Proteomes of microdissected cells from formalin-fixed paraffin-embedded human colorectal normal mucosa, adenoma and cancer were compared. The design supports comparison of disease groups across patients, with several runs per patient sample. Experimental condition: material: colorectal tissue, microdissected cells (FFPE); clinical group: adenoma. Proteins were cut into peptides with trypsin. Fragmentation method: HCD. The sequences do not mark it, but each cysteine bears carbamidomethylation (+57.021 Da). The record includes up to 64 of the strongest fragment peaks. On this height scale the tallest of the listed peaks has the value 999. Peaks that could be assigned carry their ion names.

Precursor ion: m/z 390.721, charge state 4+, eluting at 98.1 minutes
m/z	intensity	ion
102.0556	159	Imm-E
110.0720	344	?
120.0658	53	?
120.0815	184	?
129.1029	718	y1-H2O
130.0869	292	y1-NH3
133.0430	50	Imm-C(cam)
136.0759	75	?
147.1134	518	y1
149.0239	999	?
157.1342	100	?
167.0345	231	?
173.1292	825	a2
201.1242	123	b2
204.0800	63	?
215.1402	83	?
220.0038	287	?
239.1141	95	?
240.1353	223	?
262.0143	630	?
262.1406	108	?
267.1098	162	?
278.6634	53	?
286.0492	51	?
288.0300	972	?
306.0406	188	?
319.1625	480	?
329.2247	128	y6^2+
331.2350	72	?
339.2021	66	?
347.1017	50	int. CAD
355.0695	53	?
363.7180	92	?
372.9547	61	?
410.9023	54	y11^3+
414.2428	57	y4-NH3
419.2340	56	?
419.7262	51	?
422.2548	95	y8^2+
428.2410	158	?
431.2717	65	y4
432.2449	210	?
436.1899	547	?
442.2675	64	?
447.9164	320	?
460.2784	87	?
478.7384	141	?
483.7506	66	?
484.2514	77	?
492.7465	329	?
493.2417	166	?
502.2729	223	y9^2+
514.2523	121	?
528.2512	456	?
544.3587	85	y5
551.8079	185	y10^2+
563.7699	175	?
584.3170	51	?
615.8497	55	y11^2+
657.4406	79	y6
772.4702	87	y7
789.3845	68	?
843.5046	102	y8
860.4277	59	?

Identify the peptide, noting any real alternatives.
SLEKVCADLIRGAK
Confidence: 0.99
Could also be: n/a

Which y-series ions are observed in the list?
y1, y4, y5, y6, y7, y8, y9, y10 and y11.

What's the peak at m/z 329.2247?
m/z 329.2247 is y6^2+: the last 6 residues (LIRGAK), charge 2+.

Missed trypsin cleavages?
2 found, after K4 and R11.